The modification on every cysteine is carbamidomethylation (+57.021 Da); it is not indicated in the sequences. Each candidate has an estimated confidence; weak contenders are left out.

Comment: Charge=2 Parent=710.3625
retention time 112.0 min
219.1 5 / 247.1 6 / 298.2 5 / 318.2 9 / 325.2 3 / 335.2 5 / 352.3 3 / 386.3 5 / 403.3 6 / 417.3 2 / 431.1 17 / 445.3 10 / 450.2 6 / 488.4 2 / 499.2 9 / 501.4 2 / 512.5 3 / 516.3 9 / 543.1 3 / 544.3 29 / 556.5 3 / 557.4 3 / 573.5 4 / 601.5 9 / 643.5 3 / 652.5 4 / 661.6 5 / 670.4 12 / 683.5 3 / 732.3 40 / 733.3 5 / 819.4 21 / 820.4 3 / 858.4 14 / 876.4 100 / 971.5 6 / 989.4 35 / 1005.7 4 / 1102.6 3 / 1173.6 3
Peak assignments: 335.2 (y2 +CR), 450.2 (y3 +D), 732.3 (y6 +PNA), 819.4 (y7 +S), 876.4 (y8 +G), 989.4 (y9 +L), 1102.6 (y10 +L), 1173.6 (y11 +A), 247.1 (b2 +FV), 318.2 (b3 +A), 431.1 (b4 +L), 544.3 (b5 +L), 601.5 (b6 +G), 858.4 (y8-H2O), 971.5 (y9-H2O), 670.4 (b7-H2O), 219.1 (a2), 403.3 (a4), 516.3 (a5), 733.3 (y6 M+1), 820.4 (y7 M+1)
Putative peptide: FVALLGSPNADCR
ID confidence: 0.99
Elemental formula: C61H98N18O19S; Calculated monoisotopic mass: 1418.6976 Da; Mass error: +9.0 ppm; Explained intensity: 82%; Protein's organism: Leishmania donovani; Neutral mass: 1418.710 Da

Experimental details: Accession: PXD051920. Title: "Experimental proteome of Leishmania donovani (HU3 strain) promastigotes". Species: Leishmania donovani. Conditions of this sample: strain: HU3; material: promastigote cells; time: mid-logarithmic growth phase; medium: RPMI with 10% fetal bovine serum and hemin. For digestion, trypsin was used. The measurements were made on LTQ Orbitrap Velos. Expect fragment mass errors of up to 0.5 m/z.